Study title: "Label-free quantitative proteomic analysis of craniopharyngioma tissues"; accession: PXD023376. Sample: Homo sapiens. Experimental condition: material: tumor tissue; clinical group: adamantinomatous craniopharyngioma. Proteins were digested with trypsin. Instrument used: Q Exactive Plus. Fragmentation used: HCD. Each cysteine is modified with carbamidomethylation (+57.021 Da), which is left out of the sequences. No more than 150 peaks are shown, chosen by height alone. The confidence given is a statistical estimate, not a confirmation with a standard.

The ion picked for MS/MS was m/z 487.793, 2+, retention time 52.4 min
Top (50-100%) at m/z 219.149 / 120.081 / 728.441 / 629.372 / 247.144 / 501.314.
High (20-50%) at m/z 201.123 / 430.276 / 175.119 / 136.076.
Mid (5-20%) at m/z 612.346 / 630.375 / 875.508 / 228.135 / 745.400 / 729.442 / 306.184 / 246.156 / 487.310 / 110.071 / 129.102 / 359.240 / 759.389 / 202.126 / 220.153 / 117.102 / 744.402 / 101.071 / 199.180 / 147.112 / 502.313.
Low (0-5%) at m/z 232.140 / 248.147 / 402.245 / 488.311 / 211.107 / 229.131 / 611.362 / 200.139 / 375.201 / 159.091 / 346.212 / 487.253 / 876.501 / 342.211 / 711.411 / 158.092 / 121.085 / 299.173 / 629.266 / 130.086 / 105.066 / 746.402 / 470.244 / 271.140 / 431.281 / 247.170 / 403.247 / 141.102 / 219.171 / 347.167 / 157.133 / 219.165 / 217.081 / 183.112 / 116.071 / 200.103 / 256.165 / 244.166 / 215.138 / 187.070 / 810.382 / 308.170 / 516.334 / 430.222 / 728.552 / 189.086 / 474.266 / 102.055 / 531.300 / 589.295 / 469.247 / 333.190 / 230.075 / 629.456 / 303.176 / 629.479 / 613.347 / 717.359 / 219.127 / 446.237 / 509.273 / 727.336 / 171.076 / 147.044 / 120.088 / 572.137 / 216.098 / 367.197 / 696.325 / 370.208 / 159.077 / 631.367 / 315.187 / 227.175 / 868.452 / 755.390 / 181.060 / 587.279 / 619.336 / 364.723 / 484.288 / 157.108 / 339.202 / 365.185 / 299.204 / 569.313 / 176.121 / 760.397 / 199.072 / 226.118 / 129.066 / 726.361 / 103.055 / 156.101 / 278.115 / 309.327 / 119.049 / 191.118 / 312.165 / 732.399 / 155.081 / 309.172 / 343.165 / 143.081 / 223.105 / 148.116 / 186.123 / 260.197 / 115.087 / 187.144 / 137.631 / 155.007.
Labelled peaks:
175.12: y1
246.16: y2
359.24: y3
430.28: y4
501.31: y5
629.37: y6
315.19: y6 2+
728.44: y7
364.72: y7 2+
875.51: y8
247.14: b2
346.21: b3
474.27: b4
157.11: y1-H2O
158.09: y1-NH3
342.21: y3-NH3
484.29: y5-NH3
612.35: y6-NH3
229.13: b2-H2O
711.41: b7-H2O
219.15: a2
115.09: int. AA-CO
143.08: int. AA
200.10: int. QA
200.14: int. VQ-CO
228.14: int. VQ
256.17: int. AAL
271.14: int. QAA
299.17: int. VQA
370.21: int. VQAA
375.20: int. FVQ
446.24: int. FVQA
101.07: immonium Q
120.08: immonium F
121.09: immonium F 13C
176.12: y1 13C
220.15: a2 13C
248.15: b2 13C
431.28: y4 13C
502.31: y5 13C
613.35: y6-NH3 13C
630.38: y6 13C
729.44: y7 13C
Top candidate: VFVQAALAR
Assignment confidence: 99%
Modified residues: none | Elemental formula: C45H75N13O11 | Monoisotopic mass: 973.5709 Da | Bonds covered: 8 of 8 | Source protein: Transforming growth factor-beta receptor type 3-like protein (TGFBR3L, H3BV60) | Species: Homo sapiens | Neutral mass: 973.571 Da